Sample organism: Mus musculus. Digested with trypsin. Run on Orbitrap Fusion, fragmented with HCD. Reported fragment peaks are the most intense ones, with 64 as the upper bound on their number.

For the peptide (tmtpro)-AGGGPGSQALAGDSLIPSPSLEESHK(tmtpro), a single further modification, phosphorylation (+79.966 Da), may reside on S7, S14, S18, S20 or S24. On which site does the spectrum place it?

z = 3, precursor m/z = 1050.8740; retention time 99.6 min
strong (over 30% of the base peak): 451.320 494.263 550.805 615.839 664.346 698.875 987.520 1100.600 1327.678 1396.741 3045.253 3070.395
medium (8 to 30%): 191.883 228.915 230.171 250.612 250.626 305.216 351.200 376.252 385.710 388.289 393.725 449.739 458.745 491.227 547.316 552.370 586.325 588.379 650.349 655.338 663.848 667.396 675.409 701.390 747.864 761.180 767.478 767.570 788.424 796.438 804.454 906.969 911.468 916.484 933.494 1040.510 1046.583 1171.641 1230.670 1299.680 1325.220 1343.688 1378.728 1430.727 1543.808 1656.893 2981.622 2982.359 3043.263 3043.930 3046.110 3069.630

Compatible with y8^2+ at 615.839 and y8 at 1230.670: S18. Not compatible: S20. Supporting ion data: y10^2+ at 747.864, b15 at 1543.808 and b16 at 1656.893. Fit: S18, not S14. With the modification on S18 there is a fit to y8^2+ at 615.839, y3 at 675.409 and y8 at 1230.670; with it on S24 there is not. Result: site S18, (tmtpro)-AGGGPGSQALAGDSLIPS(ph)PSLEESHK(tmtpro).

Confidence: secure
Peaks accounted for: 305.216 [whole tag], 376.252 [b1], 393.725 [y4-H2O^2+], 451.320 [y1], 458.745 [y5-NH3^2+], 491.227 [int LIPS(ph)], 547.316 [b4], 588.379 [y2], 615.839 [y8^2+], 650.349 [y9-H3PO4^2+], 675.409 [y3], 698.875 [y10-H3PO4^2+], 701.390 [b6], 747.864 [y10^2+], 788.424 [b7], 804.454 [y4], 916.484 [b8], 933.494 [y5], 987.520 [b9], 1046.583 [y6], 1100.600 [b10], 1171.641 [b11], 1230.670 [y8], 1299.680 [y9-H3PO4], 1343.688 [b13], 1396.741 [y10-H3PO4], 1430.727 [b14], 1543.808 [b15], 1656.893 [b16]